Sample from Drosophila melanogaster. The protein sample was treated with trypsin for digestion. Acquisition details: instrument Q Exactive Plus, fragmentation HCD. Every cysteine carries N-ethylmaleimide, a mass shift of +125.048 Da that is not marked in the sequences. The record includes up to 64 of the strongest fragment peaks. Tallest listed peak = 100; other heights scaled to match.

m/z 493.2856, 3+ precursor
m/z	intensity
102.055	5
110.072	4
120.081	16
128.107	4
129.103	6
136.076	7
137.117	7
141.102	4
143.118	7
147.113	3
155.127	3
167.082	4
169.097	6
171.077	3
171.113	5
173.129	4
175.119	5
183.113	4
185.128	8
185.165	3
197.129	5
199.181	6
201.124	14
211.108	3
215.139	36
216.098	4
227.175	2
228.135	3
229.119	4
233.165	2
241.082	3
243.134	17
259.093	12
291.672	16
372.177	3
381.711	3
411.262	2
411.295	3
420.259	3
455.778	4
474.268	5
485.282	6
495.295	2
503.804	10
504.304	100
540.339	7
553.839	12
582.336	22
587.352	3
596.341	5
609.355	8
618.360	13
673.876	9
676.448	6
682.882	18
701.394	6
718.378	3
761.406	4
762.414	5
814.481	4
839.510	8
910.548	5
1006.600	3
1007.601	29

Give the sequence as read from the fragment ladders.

For the precursor at m/z 493.2856 in charge state 3+, the neutral mass is 1476.835 Da.

The y series goes from the C-terminus, and its starting value is water plus a proton (19.018):
y1 185.128: +166.110 = R(+10.01)
y3 411.295: +226.167 = maybe L/I + L/I
y4 540.339: +129.044 = E
y5 676.448: +136.109 = K(+8.01)
y6 839.510: +163.062 = Y
y7 910.548: +71.038 = A
y8 1007.601: +97.053 = P
From the last y ion to the intact peptide (MH+): 470.24 = a gap, left open

In the b series, reading runs from the N-terminus and begins at a proton (1.007):
b2 243.134: +242.127 = a gap that could be E + L/I, or K + N
b3 372.177: +129.043 = E

Joining the ladders at b 372.177 and y 1007.601: 99.07 = V

Together the steps give {242.127}EVPAYK(+8.01)E{226.167}R(+10.01), with each open stretch written as its mass.

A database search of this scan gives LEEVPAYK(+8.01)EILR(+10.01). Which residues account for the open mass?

LE weighs 242.127, for the gap of 242.127.
IL weighs 226.168, for the gap of 226.167.
Peptide mass: 1476.831 Da (calculated).

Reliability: 99%
Ion assignments: 185.128 y1, 411.295 y3, 540.339 y4, 676.448 y5, 839.510 y6, 420.259 y6 2+, 910.548 y7, 455.778 y7 2+, 1007.601 y8, 504.304 y8 2+, 553.839 y9 2+, 618.360 y10 2+, 682.882 y11 2+, 243.134 b2, 372.177 b3, 495.295 y8-H2O 2+, 609.355 y10-H2O 2+, 673.876 y11-H2O 2+, 215.139 a2, 141.102 internal PA-CO, 169.097 internal PA, 197.129 internal VP, 199.181 internal IL-CO, 201.124 internal EV-CO, 211.108 internal EV-H2O, 227.175 internal IL, 229.119 internal EV, 241.082 internal EE-H2O, 259.093 internal EE, 102.055 imm E, 136.076 imm Y